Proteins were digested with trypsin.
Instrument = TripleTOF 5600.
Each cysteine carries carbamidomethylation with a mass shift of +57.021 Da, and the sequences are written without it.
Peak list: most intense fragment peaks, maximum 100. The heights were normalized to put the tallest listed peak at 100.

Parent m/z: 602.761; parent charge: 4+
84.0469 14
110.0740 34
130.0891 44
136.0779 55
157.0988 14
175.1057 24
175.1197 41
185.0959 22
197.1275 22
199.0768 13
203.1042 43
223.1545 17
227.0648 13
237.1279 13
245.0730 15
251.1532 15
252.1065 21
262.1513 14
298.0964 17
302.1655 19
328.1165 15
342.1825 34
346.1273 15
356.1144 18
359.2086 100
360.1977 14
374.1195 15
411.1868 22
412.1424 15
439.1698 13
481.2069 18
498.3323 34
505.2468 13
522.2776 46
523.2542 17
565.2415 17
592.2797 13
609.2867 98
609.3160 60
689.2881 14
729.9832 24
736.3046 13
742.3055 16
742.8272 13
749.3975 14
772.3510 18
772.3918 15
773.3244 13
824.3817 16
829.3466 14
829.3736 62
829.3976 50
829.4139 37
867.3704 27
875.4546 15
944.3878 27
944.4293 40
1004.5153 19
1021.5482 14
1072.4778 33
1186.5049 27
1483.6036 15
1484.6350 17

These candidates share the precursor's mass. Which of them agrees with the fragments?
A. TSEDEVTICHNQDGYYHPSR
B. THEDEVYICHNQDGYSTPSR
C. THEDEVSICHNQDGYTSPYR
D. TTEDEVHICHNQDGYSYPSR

Option D: TTEDEVHICHNQDGYSYPSR. The counts of b and y ions that match are 3 for A, 3 for B, 1 for C and 12 for D.

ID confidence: 99%
Labelled peaks: 110.0740: immonium H; 136.0779: immonium Y; 175.1057: a2; 175.1197: y1; 203.1042: b2; 262.1513: y2; 328.1165: internal-TED-H2O; 342.1825: y3-NH3; 346.1273: internal-TED; 359.2086: y3; 374.1195: internal-EDE; 412.1424: internal-CHN; 481.2069: internal-DEVH; 505.2468: y4-NH3; 592.2797: y5-NH3; 742.3055: y12^2; 772.3510: y6; 829.3736: y7; 867.3704: y14^2; 944.4293: y8; 1072.4778: y9; 1186.5049: y10; 1483.6036: y12